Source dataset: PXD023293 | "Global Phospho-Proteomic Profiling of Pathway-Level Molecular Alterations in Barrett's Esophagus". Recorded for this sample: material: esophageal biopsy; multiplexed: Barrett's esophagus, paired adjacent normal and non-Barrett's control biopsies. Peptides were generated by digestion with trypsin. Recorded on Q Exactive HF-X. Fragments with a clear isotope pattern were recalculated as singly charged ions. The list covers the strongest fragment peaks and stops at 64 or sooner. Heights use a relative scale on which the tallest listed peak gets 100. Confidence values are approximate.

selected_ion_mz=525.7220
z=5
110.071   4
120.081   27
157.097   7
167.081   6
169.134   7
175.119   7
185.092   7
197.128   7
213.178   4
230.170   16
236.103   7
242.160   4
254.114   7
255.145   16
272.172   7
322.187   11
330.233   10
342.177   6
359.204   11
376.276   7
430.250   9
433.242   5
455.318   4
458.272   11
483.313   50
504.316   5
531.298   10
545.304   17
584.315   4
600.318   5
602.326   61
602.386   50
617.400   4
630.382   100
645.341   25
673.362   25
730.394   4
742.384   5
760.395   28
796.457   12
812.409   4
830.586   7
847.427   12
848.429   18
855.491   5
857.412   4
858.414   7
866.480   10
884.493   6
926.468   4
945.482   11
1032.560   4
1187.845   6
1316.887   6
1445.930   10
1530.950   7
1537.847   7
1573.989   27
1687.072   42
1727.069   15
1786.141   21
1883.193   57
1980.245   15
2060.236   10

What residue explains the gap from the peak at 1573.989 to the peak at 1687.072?
Difference 113.083, in line with leucine or isoleucine (L/I) (residue mass 113.084).

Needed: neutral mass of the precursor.
Evaluating 5 × (m/z − 1.00728) gives 2623.574 Da.

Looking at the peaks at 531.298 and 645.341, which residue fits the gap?
It works out to 114.043, which fits asparagine (N) (residue mass 114.043).

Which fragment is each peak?
tag ion	230.170
y1	376.276
b2	430.250
b3	531.298
b4	645.341
y3	830.586
y4	1187.845
y5	1316.887
y6	1445.930
y7	1573.989
y8	1687.072
y9	1786.141
y10	1883.193
y11	1980.245

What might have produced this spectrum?
(+229.16)-EATNPPVIQEEK(+229.16)PK(+229.16)K(+229.16)
Chance of being right: 0.99
Alternative assignments: n/a